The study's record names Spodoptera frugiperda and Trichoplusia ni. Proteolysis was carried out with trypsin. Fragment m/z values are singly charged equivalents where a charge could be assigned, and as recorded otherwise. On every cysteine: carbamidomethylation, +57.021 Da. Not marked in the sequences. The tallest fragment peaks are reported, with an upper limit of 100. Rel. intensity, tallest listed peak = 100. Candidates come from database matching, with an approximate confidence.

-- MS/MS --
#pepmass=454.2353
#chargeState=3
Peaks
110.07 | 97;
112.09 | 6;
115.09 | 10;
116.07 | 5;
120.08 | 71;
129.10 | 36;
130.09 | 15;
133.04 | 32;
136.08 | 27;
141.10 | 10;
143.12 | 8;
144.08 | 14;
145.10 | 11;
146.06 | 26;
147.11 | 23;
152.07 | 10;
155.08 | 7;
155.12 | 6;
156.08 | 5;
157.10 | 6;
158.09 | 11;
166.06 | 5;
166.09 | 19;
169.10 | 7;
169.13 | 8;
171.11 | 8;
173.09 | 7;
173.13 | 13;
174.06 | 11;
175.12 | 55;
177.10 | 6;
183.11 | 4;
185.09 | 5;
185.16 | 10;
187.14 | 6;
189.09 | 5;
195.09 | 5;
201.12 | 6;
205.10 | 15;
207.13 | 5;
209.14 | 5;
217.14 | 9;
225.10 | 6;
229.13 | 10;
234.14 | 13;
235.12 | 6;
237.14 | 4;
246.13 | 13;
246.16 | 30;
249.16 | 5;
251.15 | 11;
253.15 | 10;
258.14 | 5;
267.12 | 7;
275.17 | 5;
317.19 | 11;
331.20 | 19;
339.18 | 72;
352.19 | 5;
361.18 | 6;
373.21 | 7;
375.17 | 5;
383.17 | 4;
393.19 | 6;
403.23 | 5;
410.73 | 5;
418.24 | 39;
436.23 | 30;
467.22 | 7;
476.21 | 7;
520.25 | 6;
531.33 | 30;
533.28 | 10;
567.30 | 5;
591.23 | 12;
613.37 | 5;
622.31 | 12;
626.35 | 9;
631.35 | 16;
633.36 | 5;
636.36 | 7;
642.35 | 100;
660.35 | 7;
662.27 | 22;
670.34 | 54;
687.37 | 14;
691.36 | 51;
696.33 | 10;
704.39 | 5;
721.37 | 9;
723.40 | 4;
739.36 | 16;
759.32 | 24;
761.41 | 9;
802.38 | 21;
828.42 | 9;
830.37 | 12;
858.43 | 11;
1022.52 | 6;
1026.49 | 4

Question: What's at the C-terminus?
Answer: Arginine, i.e. R.

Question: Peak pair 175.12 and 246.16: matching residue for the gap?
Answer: A gap of 71.04 fits alanine (A), residue mass 71.04.

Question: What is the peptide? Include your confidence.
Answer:
1) (pyro)-QARPPHCLTAAR 99%

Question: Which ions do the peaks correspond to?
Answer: 110.07 is imm H; 112.09 is imm R-NH3; 133.04 is imm C(cam); 155.08 is a2; 158.09 is y1-NH3; 175.12 is y1; 229.13 is y2-NH3; 246.16 is y2; 317.19 is y3; 339.18 is b3; 375.17 is internal-CLT; 418.24 is y4; 436.23 is b4; 531.33 is y5; 533.28 is b5; 642.35 is a6; 670.34 is b6; 691.36 is y6; 802.38 is a7; 828.42 is y7; 830.37 is b7; 1022.52 is y9; 1026.49 is b9-H2O